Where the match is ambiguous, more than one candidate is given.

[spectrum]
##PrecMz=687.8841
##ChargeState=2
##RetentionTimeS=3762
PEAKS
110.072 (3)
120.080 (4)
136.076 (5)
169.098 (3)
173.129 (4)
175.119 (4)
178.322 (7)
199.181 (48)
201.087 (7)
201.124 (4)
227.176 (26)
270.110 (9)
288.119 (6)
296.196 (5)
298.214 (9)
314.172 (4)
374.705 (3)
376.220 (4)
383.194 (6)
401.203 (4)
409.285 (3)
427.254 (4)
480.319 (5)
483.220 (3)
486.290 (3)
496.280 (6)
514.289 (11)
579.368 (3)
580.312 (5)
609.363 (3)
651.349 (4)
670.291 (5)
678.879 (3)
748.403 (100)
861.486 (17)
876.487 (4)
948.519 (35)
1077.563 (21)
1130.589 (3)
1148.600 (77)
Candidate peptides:
1. LIAESLPAGFSAAK (confidence 99%)
Modified residues: none; Formula: C63H103N15O19; Theoretical neutral mass: 1373.7555 Da; Matched intensity: 89%; Bond coverage: 8 of 13; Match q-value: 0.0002; Measured neutral mass: 1373.754 Da; Residues whose order the peaks leave open: G9-F10, S11-K14
Labelled peaks: y4 (376.220); y6 (580.312); y7 (651.349); y8 (748.403); y8(2+) (374.705); y9 (861.486); y10 (948.519); y11 (1077.563); y12 (1148.600); b2 (227.176); b3 (298.214); b4 (427.254); b5 (514.289); y2-17 (201.124); y12-18 (1130.589); b5-18 (496.280); b6-18 (609.363); a2 (199.181); a5 (486.290); p-18(2+) (678.879); int. PA (169.098); int. AE (201.087); int. AES-18 (270.110); int. AES (288.119); int. IAE (314.172); int. IAES (401.203); F immonium (120.080)

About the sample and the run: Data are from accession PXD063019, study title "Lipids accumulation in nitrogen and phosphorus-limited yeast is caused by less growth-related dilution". The study covers Yarrowia lipolytica and Rhodotorula toruloides. Sample details: strain: IFO0880; material: cells; method: label-free data-dependent acquisition, Orbitrap Fusion Lumos. Protease: trypsin. Spectra were acquired by HCD fragmentation.